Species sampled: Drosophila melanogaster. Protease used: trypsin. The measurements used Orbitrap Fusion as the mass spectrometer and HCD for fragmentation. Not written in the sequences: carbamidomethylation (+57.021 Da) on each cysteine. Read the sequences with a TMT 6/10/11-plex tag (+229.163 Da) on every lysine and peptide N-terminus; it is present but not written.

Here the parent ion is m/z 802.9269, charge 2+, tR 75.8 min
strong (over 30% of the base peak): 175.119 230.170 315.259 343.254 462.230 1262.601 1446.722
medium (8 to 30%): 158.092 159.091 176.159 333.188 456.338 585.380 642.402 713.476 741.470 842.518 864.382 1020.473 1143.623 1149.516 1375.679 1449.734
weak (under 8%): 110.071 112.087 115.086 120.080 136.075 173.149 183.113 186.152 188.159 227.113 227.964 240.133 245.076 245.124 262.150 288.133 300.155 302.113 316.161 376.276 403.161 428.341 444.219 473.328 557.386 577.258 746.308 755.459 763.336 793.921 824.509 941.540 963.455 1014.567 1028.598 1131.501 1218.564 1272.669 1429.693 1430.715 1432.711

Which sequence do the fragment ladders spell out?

A neutral mass of 1603.839 Da follows from the precursor at m/z 802.9269 with charge 2+.

y series | from C-terminus | start H2O + H+ (19.018):
y1 175.119: +156.101 = R
y2 262.150: +87.031 = S
y3 333.188: +71.038 = A
y4 462.230: +129.042 = E
y5 577.258: +115.028 = D
y6 763.336: +186.078 = W
y7 864.382: +101.046 = T
y8 963.455: +99.073 = V
y9 1020.473: +57.018 = G
y10 1149.516: +129.043 = E
y11 1262.601: +113.085 = L/I
Gap from the last y ion to MH+: 342.25 = L/I with the terminal +229.16

b ladder as read from the N-terminus, with a proton (1.007) as the base:
b1 343.254: +342.247 = L/I with the terminal +229.16
b2 456.338: +113.084 = L/I
b3 585.380: +129.042 = E
b4 642.402: +57.022 = G
b5 741.470: +99.068 = V
b6 842.518: +101.048 = T
b7 1028.598: +186.080 = W
b8 1143.623: +115.025 = D
b9 1272.669: +129.046 = E
From: last b ion; to: whole peptide (MH+ - H2O); difference: 314.17 = residues not identified by this step

The match is ILEGVTWDEASR (calculated mass 1603.841 Da). Caveat: nothing in these steps tells L from I.

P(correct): 99%
Fragment ions: [(112.09, "imm. R-NH3"), (158.09, "y1-NH3+"), (159.09, "imm. W"), (175.12, "y1+"), (230.17, "tag ion"), (245.08, "DE internal"), (245.12, "y2-NH3+"), (262.15, "y2+"), (288.13, "TW internal"), (300.16, "LEG internal"), (302.11, "WD internal"), (315.26, "a1+"), (316.16, "y3-NH3+"), (333.19, "y3+"), (343.25, "b1+"), (403.16, "TWD internal"), (428.34, "a2+"), (444.22, "y4-H2O+"), (456.34, "b2+"), (462.23, "y4+"), (557.39, "a3+"), (577.26, "y5+"), (585.38, "b3+"), (642.40, "b4+"), (713.48, "a5+"), (741.47, "b5+"), (746.31, "y6-NH3+"), (763.34, "y6+"), (793.92, "prec-H2O++"), (824.51, "b6-H2O+"), (842.52, "b6+"), (864.38, "y7+"), (963.46, "y8+"), (1020.47, "y9+"), (1028.60, "b7+"), (1131.50, "y10-H2O+"), (1143.62, "b8+"), (1149.52, "y10+"), (1262.60, "y11+"), (1272.67, "b9+")]